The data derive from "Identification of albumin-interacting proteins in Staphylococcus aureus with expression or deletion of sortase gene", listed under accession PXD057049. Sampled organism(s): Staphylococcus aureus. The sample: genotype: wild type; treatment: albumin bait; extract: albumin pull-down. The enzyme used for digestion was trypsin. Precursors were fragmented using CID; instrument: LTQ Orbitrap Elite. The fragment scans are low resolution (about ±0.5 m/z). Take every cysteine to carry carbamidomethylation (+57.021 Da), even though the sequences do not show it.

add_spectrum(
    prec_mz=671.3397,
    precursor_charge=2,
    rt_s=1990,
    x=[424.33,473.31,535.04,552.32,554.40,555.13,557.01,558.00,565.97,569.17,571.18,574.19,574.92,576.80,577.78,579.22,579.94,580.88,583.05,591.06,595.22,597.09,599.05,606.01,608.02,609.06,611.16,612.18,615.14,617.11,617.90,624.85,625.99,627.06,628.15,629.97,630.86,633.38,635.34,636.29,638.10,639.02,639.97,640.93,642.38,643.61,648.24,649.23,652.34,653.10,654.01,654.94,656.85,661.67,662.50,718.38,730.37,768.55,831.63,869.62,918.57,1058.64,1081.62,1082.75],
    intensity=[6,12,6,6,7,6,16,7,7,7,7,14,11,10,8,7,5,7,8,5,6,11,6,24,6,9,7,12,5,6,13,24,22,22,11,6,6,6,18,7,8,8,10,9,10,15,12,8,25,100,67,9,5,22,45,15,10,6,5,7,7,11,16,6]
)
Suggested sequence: M[Oxidation]IYSITEIEAR
Chance of being right: 0.90
PTMs: oxidation on M1; Molecular formula: C58H96N14O20S; Error: +0.2 ppm; Matched intensity: 11%; Precursor neutral mass: 1340.665 Da
Peak annotations:
ion	m/z
y6	718.38
y8	918.57
y9	1081.62
b3	424.33
precursor-18(2+)	662.50
y9 iso1	1082.75